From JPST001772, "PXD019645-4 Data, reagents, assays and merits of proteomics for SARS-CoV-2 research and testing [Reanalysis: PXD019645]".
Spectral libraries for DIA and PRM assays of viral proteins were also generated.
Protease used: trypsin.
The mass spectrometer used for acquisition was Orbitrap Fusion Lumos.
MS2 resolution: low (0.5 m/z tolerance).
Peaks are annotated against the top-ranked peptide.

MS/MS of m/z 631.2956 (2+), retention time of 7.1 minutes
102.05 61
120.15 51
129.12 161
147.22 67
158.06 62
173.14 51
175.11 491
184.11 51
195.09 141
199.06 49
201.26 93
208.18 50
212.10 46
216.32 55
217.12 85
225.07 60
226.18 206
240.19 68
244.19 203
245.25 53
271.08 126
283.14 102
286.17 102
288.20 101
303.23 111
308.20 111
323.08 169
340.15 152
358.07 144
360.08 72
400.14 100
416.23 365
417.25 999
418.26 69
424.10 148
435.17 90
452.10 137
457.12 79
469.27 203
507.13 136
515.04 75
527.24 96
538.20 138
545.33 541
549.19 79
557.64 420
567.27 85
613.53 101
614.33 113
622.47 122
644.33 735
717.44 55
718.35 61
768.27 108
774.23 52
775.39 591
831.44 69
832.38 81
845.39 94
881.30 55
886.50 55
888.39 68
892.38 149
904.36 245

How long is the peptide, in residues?
Peptide length = 10 residues.

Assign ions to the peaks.
* 175.11 = y1
* 303.23 = y2
* 416.23 = y3
* 545.33 = y4
* 644.33 = y5
* 775.39 = y6
* 904.36 = y7
* 244.19 = b2
* 358.07 = b3
* 158.06 = y1-17
* 286.17 = y2-17
* 527.24 = y4-18
* 886.50 = y7-18
* 340.15 = b3-18
* 102.05 = a1
* 622.47 = p-18^2

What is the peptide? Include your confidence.
ENNEMVELQR
Conf.: 0.99

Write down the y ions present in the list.
y1, y2, y3, y4, y5, y6 and y7.

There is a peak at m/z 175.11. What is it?
m/z 175.11 is due to y1, that is, the last residue (R), charge 1+.

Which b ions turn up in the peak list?
b2 and b3.